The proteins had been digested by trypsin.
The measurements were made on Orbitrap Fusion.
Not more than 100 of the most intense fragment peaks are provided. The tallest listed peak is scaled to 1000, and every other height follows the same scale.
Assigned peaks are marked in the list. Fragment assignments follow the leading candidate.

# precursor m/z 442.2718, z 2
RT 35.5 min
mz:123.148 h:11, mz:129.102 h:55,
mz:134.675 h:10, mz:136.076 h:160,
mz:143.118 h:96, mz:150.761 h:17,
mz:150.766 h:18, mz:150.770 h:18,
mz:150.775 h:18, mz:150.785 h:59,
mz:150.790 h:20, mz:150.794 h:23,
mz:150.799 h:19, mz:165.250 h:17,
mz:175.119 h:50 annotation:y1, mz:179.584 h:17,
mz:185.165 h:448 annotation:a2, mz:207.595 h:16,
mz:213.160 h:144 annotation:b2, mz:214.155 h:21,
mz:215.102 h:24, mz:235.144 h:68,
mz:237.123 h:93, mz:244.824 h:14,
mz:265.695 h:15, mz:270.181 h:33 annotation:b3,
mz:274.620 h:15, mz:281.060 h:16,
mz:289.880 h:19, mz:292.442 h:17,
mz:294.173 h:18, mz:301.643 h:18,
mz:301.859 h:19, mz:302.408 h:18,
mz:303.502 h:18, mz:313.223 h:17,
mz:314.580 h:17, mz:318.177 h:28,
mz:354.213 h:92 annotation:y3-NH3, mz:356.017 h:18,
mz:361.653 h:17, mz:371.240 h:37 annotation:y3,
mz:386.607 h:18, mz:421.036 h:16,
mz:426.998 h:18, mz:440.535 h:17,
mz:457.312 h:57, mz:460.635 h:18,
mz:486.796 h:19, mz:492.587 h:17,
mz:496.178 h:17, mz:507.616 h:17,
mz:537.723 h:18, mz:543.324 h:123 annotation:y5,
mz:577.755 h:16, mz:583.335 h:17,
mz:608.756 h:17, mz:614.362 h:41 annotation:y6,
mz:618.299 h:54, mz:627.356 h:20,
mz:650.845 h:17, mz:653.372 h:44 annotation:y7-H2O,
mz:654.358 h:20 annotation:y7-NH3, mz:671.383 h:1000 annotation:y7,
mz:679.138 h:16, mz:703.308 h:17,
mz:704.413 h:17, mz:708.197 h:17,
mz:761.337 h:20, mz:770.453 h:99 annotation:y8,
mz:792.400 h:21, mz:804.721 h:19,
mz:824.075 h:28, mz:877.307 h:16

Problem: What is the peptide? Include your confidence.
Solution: IVGATAPVR (firm, 99%)

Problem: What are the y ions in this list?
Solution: y1, y3, y5, y6, y7 and y8.

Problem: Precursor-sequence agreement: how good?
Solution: The expected m/z is 442.2716, making the error +0.4 ppm.